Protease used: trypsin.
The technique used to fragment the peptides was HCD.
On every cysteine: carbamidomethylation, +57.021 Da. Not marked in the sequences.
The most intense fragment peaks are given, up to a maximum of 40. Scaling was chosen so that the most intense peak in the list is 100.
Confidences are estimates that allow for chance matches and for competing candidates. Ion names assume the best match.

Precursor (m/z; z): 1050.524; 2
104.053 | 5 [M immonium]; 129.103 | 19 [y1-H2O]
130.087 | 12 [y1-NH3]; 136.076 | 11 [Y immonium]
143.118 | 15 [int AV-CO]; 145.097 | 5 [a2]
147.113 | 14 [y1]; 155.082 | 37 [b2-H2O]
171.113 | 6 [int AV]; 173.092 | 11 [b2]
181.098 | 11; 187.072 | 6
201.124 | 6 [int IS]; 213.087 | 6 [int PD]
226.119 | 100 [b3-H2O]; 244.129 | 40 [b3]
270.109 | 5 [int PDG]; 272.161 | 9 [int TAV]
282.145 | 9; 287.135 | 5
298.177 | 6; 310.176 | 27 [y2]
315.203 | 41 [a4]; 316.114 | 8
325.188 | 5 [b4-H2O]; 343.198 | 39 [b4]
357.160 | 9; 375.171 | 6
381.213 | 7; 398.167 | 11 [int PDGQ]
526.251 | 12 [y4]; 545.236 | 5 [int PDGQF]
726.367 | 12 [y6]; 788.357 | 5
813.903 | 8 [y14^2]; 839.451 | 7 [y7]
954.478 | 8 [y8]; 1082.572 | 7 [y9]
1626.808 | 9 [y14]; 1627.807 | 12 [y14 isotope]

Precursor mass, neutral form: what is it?
2099.033 Da, found by subtracting 1.00728 from the m/z and multiplying the difference by 2.

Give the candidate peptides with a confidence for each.
- ATAVMPDGQFKDISLSEYK - 99%

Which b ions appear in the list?
b2, b3 and b4.

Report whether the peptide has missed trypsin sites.
1: after K11.

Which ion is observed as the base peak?
The ion observed at m/z 226.119 is b3-H2O. It represents the first 3 residues (ATA), charge 1+ after loss of water.